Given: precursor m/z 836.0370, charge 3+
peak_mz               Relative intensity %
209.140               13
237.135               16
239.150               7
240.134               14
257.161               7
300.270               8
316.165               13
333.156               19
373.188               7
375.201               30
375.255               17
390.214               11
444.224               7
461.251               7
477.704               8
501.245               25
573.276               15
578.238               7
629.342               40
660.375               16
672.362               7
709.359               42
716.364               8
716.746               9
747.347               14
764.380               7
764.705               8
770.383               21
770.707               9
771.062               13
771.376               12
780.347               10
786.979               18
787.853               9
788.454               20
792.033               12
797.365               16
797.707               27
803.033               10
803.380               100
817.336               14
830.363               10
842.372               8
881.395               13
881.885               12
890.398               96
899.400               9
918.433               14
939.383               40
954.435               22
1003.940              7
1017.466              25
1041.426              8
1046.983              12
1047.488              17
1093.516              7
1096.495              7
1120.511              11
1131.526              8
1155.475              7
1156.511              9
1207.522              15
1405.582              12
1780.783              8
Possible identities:
1. PAFGQKPPLSTENSHEDES[Phospho]PMK - 0.99
Modified residues: phosphorylation on S19
Formula: C104H161N28O40PS
Error: +0.3 ppm
Explained intensity: 58%
Bond coverage: 6 of 21
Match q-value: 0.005
Protein: FYN-binding protein 1 (FYB1, O15117)
Protein positions: 196-217
Assignments: [(257.161, "int(QK)"), (316.165, "b3"), (333.156, "int(FGQ)"), (373.188, "b4"), (375.201, "y3"), (444.224, "y4-H3PO4"), (461.251, "int(FGQK)"), (477.704, "y8-H3PO4²⁺"), (501.245, "b5"), (573.276, "y5-H3PO4"), (578.238, "y10-H3PO4²⁺"), (629.342, "b6"), (709.359, "b7-NH3"), (803.380, "p-H3PO4³⁺"), (817.336, "y7-H3PO4"), (830.363, "p-NH3³⁺"), (890.398, "y16-H3PO4²⁺"), (918.433, "b17²⁺"), (939.383, "y16²⁺"), (954.435, "y17-H3PO4²⁺"), (1017.466, "b19-H3PO4²⁺"), (1041.426, "y9-H3PO4"), (1046.983, "y19-H3PO4²⁺"), (1047.488, "y19-H3PO4²⁺+i"), (1120.511, "y20-H3PO4²⁺"), (1131.526, "b21-H3PO4²⁺"), (1155.475, "y10-H3PO4")]

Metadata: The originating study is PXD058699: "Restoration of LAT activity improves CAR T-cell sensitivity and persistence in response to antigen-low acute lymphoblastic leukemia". Sample: Homo sapiens. Sample details: strain: Jurkat (CD22BBz CAR clone) co-incubated with NALM6; material: cells; time: 15 min co-incubation; extract: phosphopeptides (TiO2 and Fe-NTA enrichment); fraction: high pH fraction 5. Proteins were proteolysed with trypsin. Fragmentation was carried out by HCD, with Q Exactive HF-X as the instrument.